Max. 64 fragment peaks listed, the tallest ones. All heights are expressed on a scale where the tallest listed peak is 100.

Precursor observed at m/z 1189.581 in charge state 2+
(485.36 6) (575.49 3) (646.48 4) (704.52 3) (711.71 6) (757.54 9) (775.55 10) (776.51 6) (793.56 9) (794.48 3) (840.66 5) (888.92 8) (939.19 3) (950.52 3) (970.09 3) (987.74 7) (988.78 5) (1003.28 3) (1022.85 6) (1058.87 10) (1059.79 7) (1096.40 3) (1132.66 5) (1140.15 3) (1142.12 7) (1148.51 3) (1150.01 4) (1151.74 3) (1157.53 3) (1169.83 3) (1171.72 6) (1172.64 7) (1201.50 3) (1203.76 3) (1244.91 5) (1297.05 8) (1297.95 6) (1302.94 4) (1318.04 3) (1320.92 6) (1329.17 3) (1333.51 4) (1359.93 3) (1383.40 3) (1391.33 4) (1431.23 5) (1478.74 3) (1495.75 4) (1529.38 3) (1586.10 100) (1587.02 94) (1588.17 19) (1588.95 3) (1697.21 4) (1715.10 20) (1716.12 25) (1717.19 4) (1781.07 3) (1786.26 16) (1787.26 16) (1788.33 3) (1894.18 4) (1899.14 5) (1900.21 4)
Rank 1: GSTAYLAEPEDSVAFELLYFR
Probability correct: 0.99
Next best: -
Chemical formula: C110H160N24O35; Calculated mass: 2377.1478 Da; Share of listed intensity explained: 71%; Bonds covered: 12 of 20; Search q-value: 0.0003; Neutral mass: 2377.147 Da; Residues the ladder does not order: G1-Y5, P9-E10, S12-V13, Y19-R21
Fragment matches: 485.36 (y3) | 575.49 (b6-H2O) | 646.48 (b7-H2O) | 711.71 (y5) | 775.55 (b8-H2O) | 776.51 (b8-H2O 13C) | 793.56 (b8) | 794.48 (b8 13C) | 840.66 (y6) | 987.74 (y7) | 988.78 (y7 13C) | 1058.87 (y8) | 1059.79 (y8 13C) | 1203.76 (b12-H2O) | 1244.91 (y10) | 1302.94 (b13-H2O) | 1320.92 (b13) | 1359.93 (y11) | 1586.10 (y13) | 1587.02 (y13 13C) | 1697.21 (y14-H2O) | 1715.10 (y14) | 1716.12 (y14 13C) | 1781.07 (b17) | 1786.26 (y15) | 1787.26 (y15 13C) | 1894.18 (b18) | 1899.14 (y16) | 1900.21 (y16 13C)

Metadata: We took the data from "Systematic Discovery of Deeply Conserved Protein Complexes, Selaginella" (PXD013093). The sample is from Selaginella moellendorffii. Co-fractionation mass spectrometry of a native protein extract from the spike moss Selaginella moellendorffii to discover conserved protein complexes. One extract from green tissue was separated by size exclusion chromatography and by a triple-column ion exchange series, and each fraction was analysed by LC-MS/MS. Recorded for this sample: run type: fraction series; material: green tissue; extract: native protein extract, size exclusion chromatography; fraction: SEC fraction 30. Proteins were cut into peptides with trypsin. The mass spectrometer used for acquisition was Orbitrap Fusion Lumos. Fragment tolerance: 0.5 m/z.